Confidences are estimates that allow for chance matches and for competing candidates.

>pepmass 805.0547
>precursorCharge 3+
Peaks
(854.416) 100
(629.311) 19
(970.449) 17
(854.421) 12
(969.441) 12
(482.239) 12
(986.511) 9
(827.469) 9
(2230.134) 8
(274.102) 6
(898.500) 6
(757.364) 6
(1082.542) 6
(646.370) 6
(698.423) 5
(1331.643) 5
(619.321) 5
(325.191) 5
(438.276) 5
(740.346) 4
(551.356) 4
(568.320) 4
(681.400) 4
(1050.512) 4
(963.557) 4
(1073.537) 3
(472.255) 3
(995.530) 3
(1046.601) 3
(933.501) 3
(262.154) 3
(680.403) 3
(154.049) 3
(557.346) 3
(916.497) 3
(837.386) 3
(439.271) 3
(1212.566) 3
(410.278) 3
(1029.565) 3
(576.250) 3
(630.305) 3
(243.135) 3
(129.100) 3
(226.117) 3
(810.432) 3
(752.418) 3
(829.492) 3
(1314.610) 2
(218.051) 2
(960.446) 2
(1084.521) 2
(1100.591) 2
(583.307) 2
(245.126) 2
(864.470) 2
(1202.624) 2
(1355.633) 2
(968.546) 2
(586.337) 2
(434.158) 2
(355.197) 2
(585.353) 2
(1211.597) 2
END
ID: FPLNLLEAC[+57.0215]SGEIDPQFGYSR, probability 99%
Modifications: carbamidomethylation on C9 | Theoretical neutral mass: 2412.1420 Da | Cleavages seen: 13 of 20 | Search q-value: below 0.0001 | Protein's organism: Sus scrofa
Peak assignments: 243.14 is internal LE, 245.13 is b2+, 262.15 is y2+, 274.10 is internal SGE, 325.19 is internal PLN, 438.28 is internal PLNL, 472.26 is b4+, 482.24 is y4+, 551.36 is internal PLNLL, 568.32 is b5-NH3+, 629.31 is y5+, 680.40 is b6-H2O+, 681.40 is b6-NH3+, 698.42 is b6+, 740.35 is y6-NH3+, 757.36 is y6+, 810.43 is b7-NH3+, 827.47 is b7+, 837.39 is y7-NH3+, 854.42 is y7+, 898.50 is b8+, 969.44 is y8+, 1082.54 is y9+, 1314.61 is b12-NH3+, 1331.64 is b12+, 1355.63 is y12+

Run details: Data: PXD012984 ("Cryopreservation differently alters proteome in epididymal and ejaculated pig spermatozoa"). Taxon: Sus scrofa domesticus. Recorded for this sample: material: spermatozoa. Digestion enzyme: trypsin. Acquired on TripleTOF 5600.